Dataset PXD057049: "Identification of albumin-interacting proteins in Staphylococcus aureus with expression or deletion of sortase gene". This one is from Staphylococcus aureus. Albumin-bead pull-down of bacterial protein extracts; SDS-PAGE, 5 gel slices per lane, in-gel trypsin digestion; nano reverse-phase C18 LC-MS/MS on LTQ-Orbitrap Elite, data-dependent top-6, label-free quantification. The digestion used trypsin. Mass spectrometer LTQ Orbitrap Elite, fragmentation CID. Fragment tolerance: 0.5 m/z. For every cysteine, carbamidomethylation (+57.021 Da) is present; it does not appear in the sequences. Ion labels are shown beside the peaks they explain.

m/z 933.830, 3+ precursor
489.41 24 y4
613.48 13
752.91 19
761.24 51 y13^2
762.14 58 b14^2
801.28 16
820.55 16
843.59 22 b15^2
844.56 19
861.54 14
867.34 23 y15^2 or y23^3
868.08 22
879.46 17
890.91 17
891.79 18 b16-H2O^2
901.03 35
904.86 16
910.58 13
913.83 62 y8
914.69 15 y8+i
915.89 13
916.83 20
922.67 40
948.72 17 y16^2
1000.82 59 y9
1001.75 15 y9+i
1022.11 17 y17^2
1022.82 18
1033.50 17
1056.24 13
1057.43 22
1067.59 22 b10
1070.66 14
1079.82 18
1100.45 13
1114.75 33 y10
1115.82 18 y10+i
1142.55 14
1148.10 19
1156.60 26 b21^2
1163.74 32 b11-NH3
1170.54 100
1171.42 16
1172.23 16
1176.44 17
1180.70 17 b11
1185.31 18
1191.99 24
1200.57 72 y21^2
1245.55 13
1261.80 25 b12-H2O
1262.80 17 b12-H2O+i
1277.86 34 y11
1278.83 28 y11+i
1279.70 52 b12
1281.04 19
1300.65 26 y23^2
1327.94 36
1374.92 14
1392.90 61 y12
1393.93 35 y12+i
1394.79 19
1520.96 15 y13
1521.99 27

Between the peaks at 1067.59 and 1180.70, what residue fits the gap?
A residue mass of 113.08, that of leucine or isoleucine (L/I), matches the observed gap of 113.11.

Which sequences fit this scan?
EASLGGNKFYLVKDYNSPTLIGWVK (very high, 99%)